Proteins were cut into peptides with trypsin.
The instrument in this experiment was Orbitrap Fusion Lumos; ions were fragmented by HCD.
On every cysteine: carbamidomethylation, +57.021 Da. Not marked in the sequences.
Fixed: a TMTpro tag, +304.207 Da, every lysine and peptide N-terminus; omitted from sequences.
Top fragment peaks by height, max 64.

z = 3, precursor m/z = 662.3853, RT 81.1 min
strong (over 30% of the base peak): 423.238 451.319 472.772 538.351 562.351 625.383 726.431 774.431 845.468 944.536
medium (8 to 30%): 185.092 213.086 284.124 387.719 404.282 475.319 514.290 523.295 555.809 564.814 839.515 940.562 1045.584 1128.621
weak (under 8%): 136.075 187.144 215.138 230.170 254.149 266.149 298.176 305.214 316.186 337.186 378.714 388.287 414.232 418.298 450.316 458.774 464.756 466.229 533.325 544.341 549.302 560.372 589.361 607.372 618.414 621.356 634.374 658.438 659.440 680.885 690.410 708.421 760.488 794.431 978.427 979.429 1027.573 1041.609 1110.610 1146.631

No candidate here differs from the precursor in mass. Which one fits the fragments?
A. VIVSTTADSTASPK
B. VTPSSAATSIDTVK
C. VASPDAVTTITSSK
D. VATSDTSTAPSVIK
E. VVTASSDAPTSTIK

VASPDAVTTITSSK, option C.

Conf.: almost certain, 99%
Matched peaks: 185.092 = int(SP), 187.144 = int(TI-CO), 213.086 = int(PD), 215.138 = int(TI), 284.124 = int(PDA), 298.176 = int(TTI-H2O), 305.214 = tag ion, 316.186 = int(TTI), 404.282 = b1, 451.319 = y1, 475.319 = b2, 538.351 = y2, 544.341 = b3-H2O, 562.351 = b3, 607.372 = y3-H2O, 625.383 = y3, 708.421 = y4-H2O, 726.431 = y4, 774.431 = b5, 839.515 = y5, 845.468 = b6, 940.562 = y6, 944.536 = b7, 1027.573 = b8-H2O, 1041.609 = y7, 1045.584 = b8, 1128.621 = b9-H2O, 1146.631 = b9